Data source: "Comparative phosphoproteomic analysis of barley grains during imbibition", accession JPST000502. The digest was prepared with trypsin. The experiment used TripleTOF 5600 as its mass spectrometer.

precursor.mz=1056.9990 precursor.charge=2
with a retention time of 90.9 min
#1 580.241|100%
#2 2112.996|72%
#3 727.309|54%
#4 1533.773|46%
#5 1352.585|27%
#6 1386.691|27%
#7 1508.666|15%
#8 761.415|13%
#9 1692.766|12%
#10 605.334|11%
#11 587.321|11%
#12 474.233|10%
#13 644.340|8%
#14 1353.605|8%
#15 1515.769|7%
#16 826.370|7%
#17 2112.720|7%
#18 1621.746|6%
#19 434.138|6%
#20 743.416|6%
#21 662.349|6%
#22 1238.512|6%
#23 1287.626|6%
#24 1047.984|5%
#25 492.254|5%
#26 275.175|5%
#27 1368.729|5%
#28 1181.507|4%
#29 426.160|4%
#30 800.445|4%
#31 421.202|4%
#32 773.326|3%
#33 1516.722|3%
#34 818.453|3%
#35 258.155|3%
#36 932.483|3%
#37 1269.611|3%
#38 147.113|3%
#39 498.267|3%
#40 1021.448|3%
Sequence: SVYAALGVGGGPEEVFPGC(+47.98)QK
Conf.: 0.90
Molecular formula: C92H141N23O32S
Error: +0.0 ppm
Share of listed intensity explained: 92%
Annotated peaks:
y1+: 147.113
y2+: 275.175
b4+: 421.202
y3+: 426.160
b5-H2O+: 474.233
b5+: 492.254
y5+: 580.241
b6-H2O+: 587.321
b6+: 605.334
b7-H2O+: 644.340
b7+: 662.349
y6+: 727.309
b8-H2O+: 743.416
b8+: 761.415
b9-H2O+: 800.445
b9+: 818.453
y7+: 826.370
b11+: 932.483
parent-H2O++: 1047.984
y10+: 1181.507
y11+: 1238.512
b14-H2O+: 1269.611
b14+: 1287.626
y13+: 1352.585
b15+: 1386.691
y15+: 1508.666
b16-H2O+: 1515.769
b16+: 1533.773
y16+: 1621.746
y17+: 1692.766
parent+: 2112.996